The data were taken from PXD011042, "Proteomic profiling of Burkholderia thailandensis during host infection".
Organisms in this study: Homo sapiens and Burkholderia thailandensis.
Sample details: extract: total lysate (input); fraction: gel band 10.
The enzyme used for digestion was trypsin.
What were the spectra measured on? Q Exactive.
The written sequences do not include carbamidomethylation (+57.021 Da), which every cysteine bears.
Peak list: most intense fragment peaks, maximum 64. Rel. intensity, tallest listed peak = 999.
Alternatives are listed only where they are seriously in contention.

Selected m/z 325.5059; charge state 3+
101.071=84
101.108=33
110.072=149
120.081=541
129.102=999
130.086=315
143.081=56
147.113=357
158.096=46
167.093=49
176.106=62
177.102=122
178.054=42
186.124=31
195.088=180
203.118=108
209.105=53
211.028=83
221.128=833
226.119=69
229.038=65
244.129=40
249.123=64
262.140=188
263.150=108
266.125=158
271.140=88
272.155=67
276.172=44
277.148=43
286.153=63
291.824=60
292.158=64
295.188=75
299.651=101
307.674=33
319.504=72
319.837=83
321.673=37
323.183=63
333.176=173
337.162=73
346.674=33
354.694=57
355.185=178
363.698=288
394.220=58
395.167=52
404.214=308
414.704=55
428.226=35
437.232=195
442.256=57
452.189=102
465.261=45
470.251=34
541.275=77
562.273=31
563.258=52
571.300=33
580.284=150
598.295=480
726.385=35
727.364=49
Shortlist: {"TFKGHAADK": "firm"}
PTMs: none; Calculated mass: 973.4981 Da; Precursor error: -2.3 ppm; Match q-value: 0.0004
Explained peaks: 101.108 K immonium; 110.072 H immonium; 120.081 F immonium; 129.102 y1-H2O; 130.086 y1-NH3; 143.081 internal AA; 147.113 y1; 167.093 y3 2+; 186.124 internal KG; 195.088 internal GH; 209.105 internal HA; 221.128 a2; 244.129 y2-H2O; 249.123 b2; 262.140 y2; 266.125 internal GHA; 271.140 y5 2+; 276.172 internal FK; 277.148 b5-H2O 2+; 286.153 b5 2+; 291.824 y8 3+; 292.158 y8 3+ M+1; 299.651 y6 2+; 319.504 parent-H2O 3+; 319.837 parent-H2O 3+ M+1; 321.673 b6 2+; 323.183 internal KGH; 333.176 y3; 337.162 internal GHAA; 354.694 y7-H2O 2+; 355.185 y7-NH3 2+; 363.698 y7 2+; 394.220 internal KGHA; 395.167 internal HAAD; 404.214 y4; 414.704 b8 2+; 428.226 y8-H2O 2+; 437.232 y8 2+; 470.251 internal FKGH; 541.275 y5; 571.300 b5; 580.284 y6-H2O; 598.295 y6; 726.385 y7